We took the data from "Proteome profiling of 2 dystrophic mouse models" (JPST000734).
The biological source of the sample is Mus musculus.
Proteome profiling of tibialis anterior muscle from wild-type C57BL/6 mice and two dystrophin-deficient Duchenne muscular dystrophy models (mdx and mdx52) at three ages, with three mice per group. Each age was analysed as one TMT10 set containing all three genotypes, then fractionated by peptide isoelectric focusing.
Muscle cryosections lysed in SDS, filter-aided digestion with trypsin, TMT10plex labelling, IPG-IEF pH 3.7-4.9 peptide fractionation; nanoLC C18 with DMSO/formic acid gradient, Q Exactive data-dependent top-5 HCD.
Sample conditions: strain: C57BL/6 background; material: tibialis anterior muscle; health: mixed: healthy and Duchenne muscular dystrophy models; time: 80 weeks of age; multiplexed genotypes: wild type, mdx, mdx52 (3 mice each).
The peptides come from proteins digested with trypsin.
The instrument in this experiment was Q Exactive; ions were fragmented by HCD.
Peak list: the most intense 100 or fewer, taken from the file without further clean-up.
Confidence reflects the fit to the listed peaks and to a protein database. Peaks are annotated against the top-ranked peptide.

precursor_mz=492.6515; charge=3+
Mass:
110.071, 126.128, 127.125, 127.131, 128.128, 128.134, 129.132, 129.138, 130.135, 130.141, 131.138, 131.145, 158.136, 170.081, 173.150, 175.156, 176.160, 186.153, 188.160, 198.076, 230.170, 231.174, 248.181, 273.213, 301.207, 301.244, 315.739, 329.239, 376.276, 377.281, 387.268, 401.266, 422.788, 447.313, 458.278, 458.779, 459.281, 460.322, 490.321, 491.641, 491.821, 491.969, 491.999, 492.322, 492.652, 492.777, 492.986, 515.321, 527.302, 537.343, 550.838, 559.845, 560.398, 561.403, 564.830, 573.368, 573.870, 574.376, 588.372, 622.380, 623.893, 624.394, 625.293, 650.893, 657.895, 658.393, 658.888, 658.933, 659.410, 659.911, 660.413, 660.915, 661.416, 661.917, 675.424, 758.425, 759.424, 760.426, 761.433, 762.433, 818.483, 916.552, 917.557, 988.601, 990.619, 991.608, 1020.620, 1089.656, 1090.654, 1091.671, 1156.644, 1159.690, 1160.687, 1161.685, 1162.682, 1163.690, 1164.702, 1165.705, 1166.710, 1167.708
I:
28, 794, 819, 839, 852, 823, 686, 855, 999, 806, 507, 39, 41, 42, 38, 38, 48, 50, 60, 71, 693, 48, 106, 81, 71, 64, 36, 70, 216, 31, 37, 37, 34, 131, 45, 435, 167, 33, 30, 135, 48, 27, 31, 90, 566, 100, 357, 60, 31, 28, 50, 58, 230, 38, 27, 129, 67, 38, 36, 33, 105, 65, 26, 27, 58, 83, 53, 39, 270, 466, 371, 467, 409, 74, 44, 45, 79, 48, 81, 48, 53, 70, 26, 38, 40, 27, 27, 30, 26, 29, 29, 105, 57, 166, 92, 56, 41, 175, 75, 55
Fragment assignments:
- 376.276: y1
- 447.313: y2
- 560.398: y3
- 675.424: y4
- 818.483: y5
- 588.372: y6^2
- 301.207: b1
- 401.266: b3^2
- 916.552: b4
- 458.779: b4^2
- 515.321: b5^2
- 550.838: b6^2
- 658.393: y4-NH3
- 273.213: a1
- 492.652: prec^3
- 230.170: whole tag
- 126.128: reporter ion
- 127.125: reporter ion
- 127.131: reporter ion
- 128.128: reporter ion
- 128.134: reporter ion
- 129.132: reporter ion
- 129.138: reporter ion
- 130.135: reporter ion
- 130.141: reporter ion
- 131.138: reporter ion
- 131.145: reporter ion
- 231.174: whole tag iso1
- 377.281: y1 iso1
- 459.281: b4^2 iso1
- 492.986: prec^3 iso1
- 561.403: y3 iso1
- 917.557: b4 iso1
ID: [+229.1629]-AK[+229.1629]E[+14.0157]DLAK[+229.1629], 90%
PTMs: a TMT 6/10/11-plex tag on the N-terminus, a TMT 6/10/11-plex tag on K2, methylation on E3 and a TMT 6/10/11-plex tag on K7 | Chemical formula: C58[13C]12H121N12[15N]3O18 | Calculated mass: 1474.9328 Da | Bonds covered: 6 of 6 | Precursor neutral mass: 1474.933 Da